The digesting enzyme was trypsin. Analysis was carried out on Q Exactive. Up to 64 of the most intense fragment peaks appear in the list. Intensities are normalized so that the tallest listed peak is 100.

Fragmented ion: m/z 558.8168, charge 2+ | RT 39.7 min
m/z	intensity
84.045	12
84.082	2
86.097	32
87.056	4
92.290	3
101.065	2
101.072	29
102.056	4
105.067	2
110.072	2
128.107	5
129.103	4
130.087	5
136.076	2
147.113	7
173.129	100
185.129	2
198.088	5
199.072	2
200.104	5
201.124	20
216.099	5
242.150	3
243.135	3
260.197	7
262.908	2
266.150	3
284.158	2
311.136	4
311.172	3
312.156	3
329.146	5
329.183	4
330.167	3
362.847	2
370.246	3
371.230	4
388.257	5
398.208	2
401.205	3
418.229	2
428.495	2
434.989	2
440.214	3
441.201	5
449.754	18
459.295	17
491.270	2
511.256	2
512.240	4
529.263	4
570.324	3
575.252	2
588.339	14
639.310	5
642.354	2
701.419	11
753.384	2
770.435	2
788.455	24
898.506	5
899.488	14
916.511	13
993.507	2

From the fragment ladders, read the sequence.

Neutral precursor mass: 1115.619 Da, from m/z 558.8168 at charge 2+.

y ladder from the C-terminus, baseline water + proton = 19.018:
y1 147.113: +128.095 = K
y2 260.197: +113.084 = L/I
y3 388.257: +128.060 = Q
y4 459.295: +71.038 = A
y5 588.339: +129.044 = E
y6 701.419: +113.080 = L/I
y7 788.455: +87.036 = S
y8 916.511: +128.056 = Q
MH+ - last y ion: 200.12 = a gap that may be L/I + S, or T + V (this step gives no order)

Beginning at a proton (1.007), read the b ions from the N-terminus:
b2 201.124: +200.117 = a gap that may be L/I + S, or T + V (this step gives no order)
b3 329.183: +128.059 = Q

Result: [gap 200.117]QSLEAQLK, incomplete where a mass is shown. Each L may be isoleucine.

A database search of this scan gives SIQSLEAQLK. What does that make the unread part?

200.117 Da is SI, whose residues add up to 200.116.
Total: 1115.619 Da calculated, 1115.619 Da from the precursor.

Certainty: confident, 99%
Peak annotations:
* 147.113 = y1
* 260.197 = y2
* 388.257 = y3
* 459.295 = y4
* 588.339 = y5
* 701.419 = y6
* 788.455 = y7
* 916.511 = y8
* 201.124 = b2
* 329.183 = b3
* 129.103 = y1-H2O
* 130.087 = y1-NH3
* 370.246 = y3-H2O
* 371.230 = y3-NH3
* 570.324 = y5-H2O
* 770.435 = y7-H2O
* 898.506 = y8-H2O
* 899.488 = y8-NH3
* 449.754 = y8-H2O++
* 311.172 = b3-H2O
* 312.156 = b3-NH3
* 398.208 = b4-H2O
* 173.129 = a2
* 198.088 = int. QS-H2O
* 200.104 = int. AQ
* 216.099 = int. QS
* 242.150 = int. IQ
* 243.135 = int. LE
* 311.136 = int. EAQ-H2O
* 329.146 = int. EAQ
* 330.167 = int. SLE
* 401.205 = int. SLEA
* 84.045 = imm(E-H2O)
* 84.082 = imm(K-NH3)
* 86.097 = imm(L/I)
* 101.072 = imm(Q)
* 102.056 = imm(E)